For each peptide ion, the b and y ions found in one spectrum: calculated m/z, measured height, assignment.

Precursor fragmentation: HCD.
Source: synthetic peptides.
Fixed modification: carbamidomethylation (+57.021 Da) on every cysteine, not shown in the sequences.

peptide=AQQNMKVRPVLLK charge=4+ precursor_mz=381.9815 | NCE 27
mz: 147.113 | height: 100 | annotation: y1
mz: 187.144 | height: 3 | annotation: y3++
mz: 200.103 | height: 36 | annotation: b2
mz: 260.197 | height: 23 | annotation: y2
mz: 285.205 | height: 4 | annotation: y5++
mz: 318.227 | height: 2 | annotation: y8+++
mz: 361.907 | height: 3 | annotation: y9+++
mz: 363.255 | height: 12 | annotation: y6++
mz: 373.281 | height: 5 | annotation: y3
mz: 384.882 | height: 3 | annotation: b10+++
mz: 399.922 | height: 11 | annotation: y10+++
mz: 412.789 | height: 42 | annotation: y7++
mz: 442.608 | height: 41 | annotation: y11+++
mz: 476.837 | height: 43 | annotation: y8++
mz: 478.758 | height: 3 | annotation: b8++
mz: 485.294 | height: 25 | annotation: y12+++
mz: 542.357 | height: 29 | annotation: y9++
mz: 569.402 | height: 17 | annotation: y5
mz: 576.819 | height: 8 | annotation: b10++
mz: 599.379 | height: 57 | annotation: y10++
mz: 633.361 | height: 14 | annotation: b11++
mz: 663.408 | height: 7 | annotation: y11++

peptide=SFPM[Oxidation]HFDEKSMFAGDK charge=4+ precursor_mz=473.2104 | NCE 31
mz: 147.113 | height: 38 | annotation: y1
mz: 235.108 | height: 27 | annotation: b2
mz: 262.140 | height: 13 | annotation: y2
mz: 319.161 | height: 37 | annotation: y3
mz: 390.198 | height: 43 | annotation: y4
mz: 442.221 | height: 14 | annotation: y8++
mz: 471.215 | height: 8 | annotation: y12+++
mz: 506.742 | height: 19 | annotation: y9++
mz: 537.267 | height: 58 | annotation: y5
mz: 552.578 | height: 52 | annotation: y14+++
mz: 637.790 | height: 13 | annotation: y11++
mz: 668.307 | height: 30 | annotation: y6
mz: 706.319 | height: 47 | annotation: y12++
mz: 755.339 | height: 100 | annotation: y7
mz: 779.837 | height: 10 | annotation: y13++
mz: 883.434 | height: 8 | annotation: y8
mz: 1012.477 | height: 3 | annotation: y9
mz: 1127.504 | height: 8 | annotation: y10
mz: 1274.572 | height: 10 | annotation: y11

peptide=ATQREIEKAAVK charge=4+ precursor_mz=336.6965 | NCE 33
mz: 147.113 | height: 100 | annotation: y1
mz: 159.113 | height: 18 | annotation: y3++
mz: 173.092 | height: 17 | annotation: b2
mz: 246.181 | height: 49 | annotation: y2
mz: 317.218 | height: 29 | annotation: y3
mz: 388.255 | height: 65 | annotation: y4
mz: 391.231 | height: 8 | annotation: y10+++
mz: 478.762 | height: 17 | annotation: b8++
mz: 514.280 | height: 10 | annotation: b9++
mz: 516.350 | height: 30 | annotation: y5
mz: 645.393 | height: 18 | annotation: y6

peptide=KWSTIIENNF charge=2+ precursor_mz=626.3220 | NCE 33
mz: 166.086 | height: 60 | annotation: y1
mz: 280.129 | height: 30 | annotation: y2
mz: 315.182 | height: 15 | annotation: b2
mz: 365.218 | height: 2 | annotation: b6++
mz: 394.172 | height: 9 | annotation: y3
mz: 402.214 | height: 12 | annotation: b3
mz: 503.261 | height: 13 | annotation: b4
mz: 523.215 | height: 4 | annotation: y4
mz: 543.783 | height: 3 | annotation: b9++
mz: 616.345 | height: 100 | annotation: b5
mz: 636.299 | height: 3 | annotation: y5
mz: 729.429 | height: 70 | annotation: b6
mz: 858.472 | height: 40 | annotation: b7
mz: 937.463 | height: 3 | annotation: y8
mz: 972.515 | height: 23 | annotation: b8
mz: 1086.558 | height: 10 | annotation: b9

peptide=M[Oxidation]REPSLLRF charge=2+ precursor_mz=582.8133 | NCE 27
mz: 166.086 | height: 27 | annotation: y1
mz: 304.144 | height: 14 | annotation: b2
mz: 422.223 | height: 11 | annotation: b7++
mz: 433.186 | height: 40 | annotation: b3
mz: 500.274 | height: 97 | annotation: b8++
mz: 730.355 | height: 26 | annotation: b6
mz: 732.440 | height: 100 | annotation: y6
mz: 843.439 | height: 38 | annotation: b7
mz: 861.483 | height: 37 | annotation: y7